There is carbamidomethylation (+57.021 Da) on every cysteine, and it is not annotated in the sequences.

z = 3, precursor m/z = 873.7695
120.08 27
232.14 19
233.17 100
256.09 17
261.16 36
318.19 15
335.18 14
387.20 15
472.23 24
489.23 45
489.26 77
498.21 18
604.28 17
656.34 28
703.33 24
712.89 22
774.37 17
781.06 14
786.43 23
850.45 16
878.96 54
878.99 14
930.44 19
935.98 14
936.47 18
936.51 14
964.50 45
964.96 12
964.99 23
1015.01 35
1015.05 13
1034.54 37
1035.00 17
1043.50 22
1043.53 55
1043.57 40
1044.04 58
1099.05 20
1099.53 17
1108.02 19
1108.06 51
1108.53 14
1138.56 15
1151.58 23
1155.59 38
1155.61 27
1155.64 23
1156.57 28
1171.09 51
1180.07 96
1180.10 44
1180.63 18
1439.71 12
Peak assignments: 232.14 = y2 +GR | 489.23 = y4 +QE | 604.28 = y5 +D | 703.33 = y6 +V | 774.37 = y7 +A | 1155.59 = y11 | 656.34 = y12²⁺ +R | 712.89 = y13²⁺ +L | 786.43 = y14²⁺ +F | 850.45 = y15²⁺ +Q | 878.96 = y16²⁺ +G | 935.98 = y17²⁺ +N | 964.50 = y18²⁺ +G | 1015.01 = y19²⁺ +T | 1043.53 = y20²⁺ +G | 1108.06 = y21²⁺ +E | 1151.58 = y22²⁺ +S | 1180.07 = y23²⁺ +G | 261.16 = b2 +FL | 318.19 = b3 +G | 1138.56 = y11-NH3 | 1034.54 = y20-H2O²⁺ | 1035.00 = y20-NH3²⁺ | 1099.05 = y21-H2O²⁺ | 1099.53 = y21-NH3²⁺ | 1171.09 = y23-H2O²⁺ | 387.20 = b4-H2O | 233.17 = a2 | 120.08 = immonium F
Call: FLGSEGTGNGQFLRPQGVAVDQEGR
Confidence: firm
Molecular formula: C112H175N35O38
Calculated monoisotopic mass: 2618.2837 Da
Mass error: +1.1 ppm
Explained intensity: 63%
Source protein: E3 ubiquitin-protein ligase TRIM71 (TRIM71, Q2Q1W2)
Protein's organism: Homo sapiens

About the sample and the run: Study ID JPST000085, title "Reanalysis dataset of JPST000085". The sample comes from Homo sapiens. The sample: strain: 585A1 induced pluripotent stem cell line; material: cells. Protein cleavage by trypsin. Acquisition instrument: TripleTOF 5600.